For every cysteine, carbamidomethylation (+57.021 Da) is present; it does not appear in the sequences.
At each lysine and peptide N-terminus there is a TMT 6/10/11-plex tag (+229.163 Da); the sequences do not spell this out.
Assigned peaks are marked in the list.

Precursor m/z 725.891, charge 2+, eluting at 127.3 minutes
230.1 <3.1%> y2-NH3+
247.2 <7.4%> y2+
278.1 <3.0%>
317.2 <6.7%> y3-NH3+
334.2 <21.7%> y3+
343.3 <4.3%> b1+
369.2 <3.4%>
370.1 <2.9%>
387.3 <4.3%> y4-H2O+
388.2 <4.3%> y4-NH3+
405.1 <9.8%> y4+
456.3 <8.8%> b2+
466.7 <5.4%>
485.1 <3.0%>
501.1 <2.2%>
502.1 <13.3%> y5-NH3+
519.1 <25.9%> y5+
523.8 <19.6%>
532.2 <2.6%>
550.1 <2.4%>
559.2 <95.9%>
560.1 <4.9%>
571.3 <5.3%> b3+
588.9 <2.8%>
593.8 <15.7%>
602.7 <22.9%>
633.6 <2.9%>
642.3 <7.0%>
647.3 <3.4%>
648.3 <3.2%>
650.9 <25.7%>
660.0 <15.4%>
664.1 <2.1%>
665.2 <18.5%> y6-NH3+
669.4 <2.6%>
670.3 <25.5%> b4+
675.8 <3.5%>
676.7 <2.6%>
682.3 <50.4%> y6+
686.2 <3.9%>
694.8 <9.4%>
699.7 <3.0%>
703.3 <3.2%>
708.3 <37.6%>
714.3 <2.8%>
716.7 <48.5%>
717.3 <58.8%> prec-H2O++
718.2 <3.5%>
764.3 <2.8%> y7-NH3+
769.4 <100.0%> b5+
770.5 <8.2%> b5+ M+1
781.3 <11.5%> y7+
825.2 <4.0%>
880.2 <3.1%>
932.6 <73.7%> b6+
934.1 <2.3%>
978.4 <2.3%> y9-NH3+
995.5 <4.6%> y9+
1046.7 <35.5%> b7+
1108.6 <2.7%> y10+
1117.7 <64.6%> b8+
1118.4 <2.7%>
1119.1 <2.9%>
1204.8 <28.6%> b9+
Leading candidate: IIDVVYNASNN - secure
Mods: only the fixed ones | Molecular formula: C61[13C]4H104N15[15N]O21 | Calculated monoisotopic mass: 1449.7666 Da | Matched intensity: 61% | Cleavages seen: 9 of 10 | Source protein: 40S ribosomal protein S8 (PAPYR_8712, A0ABQ8UH82) | Position in protein: 78-88 | Species: Paratrimastix pyriformis | Measured neutral mass: 1449.767 Da | Cleavage: one end was not made by the enzyme | Order not fixed by the main ion series: none

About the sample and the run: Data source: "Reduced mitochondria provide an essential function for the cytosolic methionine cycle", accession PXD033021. This one is from Paratrimastix pyriformis. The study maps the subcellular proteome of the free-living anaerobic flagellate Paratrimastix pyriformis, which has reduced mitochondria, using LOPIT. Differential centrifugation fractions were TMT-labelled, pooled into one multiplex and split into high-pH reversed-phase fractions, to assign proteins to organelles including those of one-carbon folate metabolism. Cleaved with trypsin. Precursors were fragmented using CID; instrument: Orbitrap Fusion. Fragment m/z values are accurate only to about 0.5.